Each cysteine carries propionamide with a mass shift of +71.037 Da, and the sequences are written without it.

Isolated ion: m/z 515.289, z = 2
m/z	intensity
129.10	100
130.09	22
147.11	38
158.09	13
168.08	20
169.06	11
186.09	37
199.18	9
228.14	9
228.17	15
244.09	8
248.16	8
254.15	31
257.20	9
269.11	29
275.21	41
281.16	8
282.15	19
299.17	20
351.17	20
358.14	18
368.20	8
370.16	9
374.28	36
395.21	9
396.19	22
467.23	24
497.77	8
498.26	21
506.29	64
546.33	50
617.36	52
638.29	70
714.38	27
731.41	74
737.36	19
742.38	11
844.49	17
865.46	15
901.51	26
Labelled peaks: 147.11 -> y1 +K | 275.21 -> y2 +K | 374.28 -> y3 +V | 546.33 -> y5 +GD | 617.36 -> y6 +A | 731.41 -> y7 +N | 844.49 -> y8 +I | 901.51 -> y9 +G | 186.09 -> b2 +QG | 299.17 -> b3 +I | 129.10 -> y1-H2O | 130.09 -> y1-NH3 | 257.20 -> y2-H2O | 714.38 -> y7-NH3 | 168.08 -> b2-H2O | 169.06 -> b2-NH3 | 281.16 -> b3-H2O | 282.15 -> b3-NH3 | 395.21 -> b4-H2O | 396.19 -> b4-NH3 | 467.23 -> b5-NH3 | 638.29 -> b7-H2O | 737.36 -> b8-H2O | 865.46 -> b9-H2O | 158.09 -> a2 | 506.29 -> precursor-H2O 2+ | 228.14 -> int. IN | 228.17 -> int. VK | 244.09 -> int. AGD | 358.14 -> int. NAGD
Leading candidate: QGINAGDVKK (0.99)
Mods: none
Chemical formula: C43H76N14O15
Calculated monoisotopic mass: 1028.5615 Da
Bonds covered: 8 of 9
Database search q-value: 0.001
Precursor neutral mass: 1028.563 Da
Order not fixed by the main ion series: G6-D7

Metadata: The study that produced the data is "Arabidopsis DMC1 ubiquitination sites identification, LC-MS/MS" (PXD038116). The study asks how the meiotic recombinase DMC1 of Arabidopsis is ubiquitinated and degraded. Recombinant DMC1 expressed in and purified from E. coli was ubiquitinated in vitro and analysed by LC-MS/MS to map ubiquitinated lysines. Recorded for this sample: organism: Arabidopsis thaliana; material: recombinant DMC1 protein purified from Escherichia coli; treatment: in vitro ubiquitination assay. Proteolysis was carried out with trypsin. Source instrument: Orbitrap Fusion Lumos.